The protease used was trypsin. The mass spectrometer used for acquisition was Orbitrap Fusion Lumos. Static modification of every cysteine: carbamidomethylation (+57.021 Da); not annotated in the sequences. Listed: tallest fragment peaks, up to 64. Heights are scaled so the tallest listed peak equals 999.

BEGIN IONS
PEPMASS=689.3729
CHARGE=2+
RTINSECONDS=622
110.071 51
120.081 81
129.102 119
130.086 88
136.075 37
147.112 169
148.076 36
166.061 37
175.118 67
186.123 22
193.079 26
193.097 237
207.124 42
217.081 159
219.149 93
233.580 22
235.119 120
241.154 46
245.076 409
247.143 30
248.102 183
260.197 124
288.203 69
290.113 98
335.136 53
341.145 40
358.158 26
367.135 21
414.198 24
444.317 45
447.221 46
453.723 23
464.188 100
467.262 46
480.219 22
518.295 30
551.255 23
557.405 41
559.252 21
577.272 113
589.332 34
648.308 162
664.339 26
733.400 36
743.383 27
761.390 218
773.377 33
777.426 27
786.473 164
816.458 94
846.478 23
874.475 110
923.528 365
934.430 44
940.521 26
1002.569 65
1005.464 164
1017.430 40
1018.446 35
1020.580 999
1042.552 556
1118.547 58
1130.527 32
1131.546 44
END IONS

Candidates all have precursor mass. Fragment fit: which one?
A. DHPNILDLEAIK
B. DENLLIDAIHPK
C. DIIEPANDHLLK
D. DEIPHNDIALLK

Final answer: D, DEIPHNDIALLK. Matched b and y ions per candidate: 5 for A, 2 for B, 4 for C and 12 for D.

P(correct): 99%
Peak identities: 1020.580 is y(9); 245.076 is b(2); 923.528 is y(8); 147.112 is y(1); 1005.464 is b(9); 786.473 is y(7); 648.308 is int. PHNDIA; 217.081 is a(2); 260.197 is y(2); 235.119 is int. PH; 129.102 is y(1)-H2O; 577.272 is int. PHNDI; 464.188 is int. PHND; 130.086 is y(1)-NH3; 1002.569 is y(9)-H2O; 1118.547 is b(10); 110.071 is imm(H); 444.317 is y(4); 934.430 is b(8); 207.124 is int. PH-CO; 557.405 is y(5); 358.158 is b(3); 414.198 is int. NDIA; 480.219 is int. HNDI; 367.135 is int. HND